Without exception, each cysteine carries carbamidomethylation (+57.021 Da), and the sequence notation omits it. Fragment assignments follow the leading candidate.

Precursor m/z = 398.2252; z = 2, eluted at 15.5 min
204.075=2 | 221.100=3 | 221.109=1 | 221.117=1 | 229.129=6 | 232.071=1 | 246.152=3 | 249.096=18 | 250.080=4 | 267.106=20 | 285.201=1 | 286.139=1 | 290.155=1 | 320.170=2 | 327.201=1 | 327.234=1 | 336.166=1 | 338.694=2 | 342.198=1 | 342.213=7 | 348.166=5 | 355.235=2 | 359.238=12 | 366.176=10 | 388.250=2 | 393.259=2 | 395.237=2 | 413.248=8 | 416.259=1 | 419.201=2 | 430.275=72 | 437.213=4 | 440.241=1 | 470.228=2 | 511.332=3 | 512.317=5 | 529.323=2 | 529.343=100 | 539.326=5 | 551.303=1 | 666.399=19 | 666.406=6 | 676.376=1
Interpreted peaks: 246.152 [y2+]; 359.238 [y3+]; 430.275 [y4+]; 529.343 [y5+]; 666.406 [y6+]; 267.106 [b2+]; 366.176 [b3+]; 437.213 [b4+]; 229.129 [y2-NH3+]; 342.213 [y3-NH3+]; 413.248 [y4-NH3+]; 512.317 [y5-NH3+]; 249.096 [b2-H2O+]; 250.080 [b2-NH3+]; 348.166 [b3-H2O+]; 419.201 [b4-H2O+]; 355.235 [internal VALA]
Best candidate: Q(deam)HVALAR, 0.99
PTMs: deamidation on Q1 | Molecular formula: C34H58N12O10 | Calculated mass: 794.4399 Da | Error: -5.1 ppm | Share of listed intensity explained: 83% | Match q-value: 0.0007 | From protein: TonB dependent receptor (CCNA_03615, A0A0H3CDK2) | Position in protein: 197-203 | Measured neutral mass: 794.436 Da

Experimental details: This sample is of Caulobacter vibrioides NA1000 origin. Recorded for this sample: strain: NA1000; medium: PYE. The proteins underwent trypsin digestion. Acquisition instrument: timsTOF Pro.